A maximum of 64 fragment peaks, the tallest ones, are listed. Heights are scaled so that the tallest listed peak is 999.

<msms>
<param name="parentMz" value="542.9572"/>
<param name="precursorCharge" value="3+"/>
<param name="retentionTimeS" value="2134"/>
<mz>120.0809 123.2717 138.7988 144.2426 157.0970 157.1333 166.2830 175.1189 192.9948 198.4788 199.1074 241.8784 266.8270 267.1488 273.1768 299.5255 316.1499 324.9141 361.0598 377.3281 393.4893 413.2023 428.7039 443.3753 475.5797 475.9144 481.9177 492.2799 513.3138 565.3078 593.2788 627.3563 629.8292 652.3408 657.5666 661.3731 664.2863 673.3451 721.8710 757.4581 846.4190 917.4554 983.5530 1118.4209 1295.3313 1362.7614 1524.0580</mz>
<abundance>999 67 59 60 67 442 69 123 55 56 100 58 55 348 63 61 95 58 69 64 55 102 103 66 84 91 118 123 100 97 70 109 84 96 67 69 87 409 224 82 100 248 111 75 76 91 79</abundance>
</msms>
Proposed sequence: AIPSEVLAH(cam)SYNLR
P(correct): 90%
Close rivals: nothing close
PTMs: carbamidomethylation on H9
Elemental formula: C72H115N21O22
Calculated monoisotopic mass: 1625.8526 Da
Error: -1.7 ppm
Explained intensity: 34%
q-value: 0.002
Species: Glycine max
Precursor neutral mass: 1625.850 Da
Marked peaks: a2+ 157.1333, y1+ 175.1189, int SEV 316.1499, int PSEV 413.2023, y4+ 565.3078, y10++ 629.8292, y5+ 652.3408, y11++ 673.3451, y12++ 721.8710, y6+ 846.4190, y7+ 917.4554

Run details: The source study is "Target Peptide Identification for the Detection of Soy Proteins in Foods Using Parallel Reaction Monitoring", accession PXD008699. The biological material was derived from Glycine max. Conditions of this sample: material: seed (soy ingredient); extract: Tris-HCl urea DTT PVPP buffer, tryptic digest. Protein digestion was performed with trypsin. The instrument was Q Exactive, and the fragmentation method was HCD.